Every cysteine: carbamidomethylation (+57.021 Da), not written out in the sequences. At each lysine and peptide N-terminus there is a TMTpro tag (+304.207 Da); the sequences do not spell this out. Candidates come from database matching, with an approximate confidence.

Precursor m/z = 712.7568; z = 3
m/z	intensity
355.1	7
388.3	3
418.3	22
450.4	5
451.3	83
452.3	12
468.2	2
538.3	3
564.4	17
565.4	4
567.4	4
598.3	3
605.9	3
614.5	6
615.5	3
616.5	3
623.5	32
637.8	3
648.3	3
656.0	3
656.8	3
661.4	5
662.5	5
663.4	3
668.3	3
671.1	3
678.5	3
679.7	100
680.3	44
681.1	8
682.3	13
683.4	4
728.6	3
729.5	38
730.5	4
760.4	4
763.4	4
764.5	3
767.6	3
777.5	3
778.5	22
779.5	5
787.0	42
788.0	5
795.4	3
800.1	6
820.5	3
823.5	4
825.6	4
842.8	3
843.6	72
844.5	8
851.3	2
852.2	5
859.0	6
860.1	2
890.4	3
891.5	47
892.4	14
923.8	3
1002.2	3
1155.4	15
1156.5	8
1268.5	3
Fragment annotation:
418.3	b1
451.3	y1
452.3	y1 isotope
564.4	y2
565.4	y2 isotope
598.3	b3-H2O
623.5	y8++ or b9++
661.4	y3-H2O
679.7	b10++
729.5	b11++
760.4	y4-H2O
763.4	b4
778.5	y4
779.5	y4 isotope
787.0	b12++
820.5	b5
843.6	b13++
891.5	b6 or y5
Assignment: LPTFGAPEQLVDLK (prob. 0.99)
Mods: only the fixed ones | Molecular formula: C87[13C]14H164N18[15N]4O27 | Calculated mass: 2135.2487 Da | Explained intensity: 68% | Bond coverage: 7 of 13 | Taxon: Homo sapiens | Precursor neutral mass: 2135.249 Da

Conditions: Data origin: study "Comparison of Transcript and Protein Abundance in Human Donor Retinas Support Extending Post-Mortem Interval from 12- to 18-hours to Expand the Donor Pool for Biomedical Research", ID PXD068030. The sample comes from Homo sapiens. Sample details: material: retina (macular punch inferior to fovea); mixed in multiplex: post-mortem interval 12 h and 18 h, 7 donors; fraction: high pH fraction 31% acetonitrile. The digesting enzyme was trypsin. Measured on Orbitrap Eclipse (CID). Fragment m/z values are accurate only to about 0.5.